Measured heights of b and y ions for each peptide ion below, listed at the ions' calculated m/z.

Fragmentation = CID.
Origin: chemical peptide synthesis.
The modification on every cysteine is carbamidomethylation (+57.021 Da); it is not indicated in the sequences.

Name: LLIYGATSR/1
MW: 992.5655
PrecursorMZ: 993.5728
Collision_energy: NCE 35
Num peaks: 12
340.259 60 b(3)
363.199 40 y(3)
434.236 100 y(4)
491.257 170 y(5)
503.323 50 b(4)
560.344 60 b(5)
631.381 999 b(6)
654.321 170 y(6)
732.429 240 b(7)
767.405 210 y(7)
819.461 150 b(8)
880.489 110 y(8)

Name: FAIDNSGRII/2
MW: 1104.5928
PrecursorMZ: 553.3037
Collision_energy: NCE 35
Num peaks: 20
219.113 500 b(2)
245.186 160 y(2)
332.197 160 b(3)
387.709 40 y(7)++
401.287 90 y(3)
431.214 999 b(8)++
444.251 679 y(8)++
447.224 220 b(4)
458.309 410 y(4)
479.769 160 y(9)++
487.756 749 b(9)++
545.341 380 y(5)
561.267 40 b(5)
648.299 70 b(6)
659.383 470 y(6)
774.410 979 y(7)
861.421 450 b(8)
887.495 679 y(8)
958.532 60 y(9)
974.505 120 b(9)

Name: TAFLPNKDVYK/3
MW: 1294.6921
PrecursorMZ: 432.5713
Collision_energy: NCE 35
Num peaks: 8
173.092 130 b(2)
320.160 20 b(3)
409.245 20 y(3)
488.777 70 y(8)++
530.297 20 b(5)
562.311 999 y(9)++
597.830 80 y(10)++
863.462 20 y(7)

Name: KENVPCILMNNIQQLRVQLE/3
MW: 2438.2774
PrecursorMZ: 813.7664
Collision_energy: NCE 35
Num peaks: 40
258.145 10 b(2)
261.145 50 y(2)
372.188 20 b(3)
389.203 30 y(3)
471.256 90 b(4)
488.271 40 y(4)
543.278 10 b(9)++
563.833 10 y(9)++
568.309 20 b(5)
600.299 20 b(10)++
644.373 190 y(5)
657.321 30 b(11)++
677.875 10 y(11)++
713.863 140 b(12)++
728.340 50 b(6)
743.396 40 y(12)++
757.457 120 y(6)
777.892 100 b(13)++
799.938 70 y(13)++
841.424 80 b(7)
856.480 20 y(14)++
885.515 50 y(7)
898.463 220 b(15)++
936.495 20 y(15)++
954.508 50 b(8)
976.514 410 b(16)++
985.022 200 y(16)++
1013.574 110 y(8)
1026.048 470 b(17)++
1034.556 40 y(17)++
1085.548 20 b(9)
1090.077 999 b(18)++
1091.577 180 y(18)++
1126.658 20 y(9)
1146.619 310 b(19)++
1156.099 100 y(19)++
1199.591 20 b(10)
1240.701 20 y(10)
1354.744 20 y(11)
1426.718 20 b(12)

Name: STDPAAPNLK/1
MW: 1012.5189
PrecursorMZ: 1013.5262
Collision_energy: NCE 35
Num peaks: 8
471.293 350 y(4)
472.204 20 b(5)
542.330 70 y(5)
543.241 40 b(6)
710.420 999 y(7)
754.337 10 b(8)
825.446 30 y(8)
867.421 60 b(9)